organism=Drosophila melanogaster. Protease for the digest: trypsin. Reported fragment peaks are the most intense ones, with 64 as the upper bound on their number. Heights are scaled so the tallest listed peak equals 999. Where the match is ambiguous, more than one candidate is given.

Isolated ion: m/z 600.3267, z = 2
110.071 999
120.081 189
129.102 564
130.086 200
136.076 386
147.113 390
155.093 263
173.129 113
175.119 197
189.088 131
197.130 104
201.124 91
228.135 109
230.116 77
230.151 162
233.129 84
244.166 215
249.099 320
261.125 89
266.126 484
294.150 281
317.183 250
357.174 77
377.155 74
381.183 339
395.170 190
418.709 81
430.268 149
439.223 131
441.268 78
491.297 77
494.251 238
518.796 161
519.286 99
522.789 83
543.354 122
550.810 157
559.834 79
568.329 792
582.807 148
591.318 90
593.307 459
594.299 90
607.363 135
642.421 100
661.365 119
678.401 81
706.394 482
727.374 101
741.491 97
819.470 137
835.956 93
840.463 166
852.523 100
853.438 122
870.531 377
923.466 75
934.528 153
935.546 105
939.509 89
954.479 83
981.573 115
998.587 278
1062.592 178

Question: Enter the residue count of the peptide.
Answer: 10 residues long.

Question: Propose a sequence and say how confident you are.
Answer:
1) HQEVVILSM(ox)K (0.99)

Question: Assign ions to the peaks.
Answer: {"Imm-H": 110.071, "y1-H2O": 129.102, "y1-NH3": 130.086, "y1": 147.113, "y2-CH4SO": 230.151, "b2-NH3": 249.099, "b2": 266.126, "y2": 294.150, "y3-CH4SO": 317.183, "b3-H2O": 377.155, "y3": 381.183, "b3": 395.170, "y4-CH4SO": 430.268, "y9-H2O 2+": 522.789, "y5-CH4SO": 543.354, "p-CH4SO 2+": 568.329, "p-H2O 2+": 591.318, "b5": 593.307, "y6-CH4SO": 642.421, "a6": 678.401, "b6": 706.394, "y7-CH4SO": 741.491, "b7": 819.470, "y8-CH4SO": 870.531, "y8": 934.528, "y9-CH4SO": 998.587, "y9": 1062.592}

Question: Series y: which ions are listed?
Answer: y1, y2, y3, y8 and y9.

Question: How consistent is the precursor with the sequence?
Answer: theoretical_mz=600.3263; error=+0.7 ppm.

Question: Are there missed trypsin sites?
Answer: Count: 0.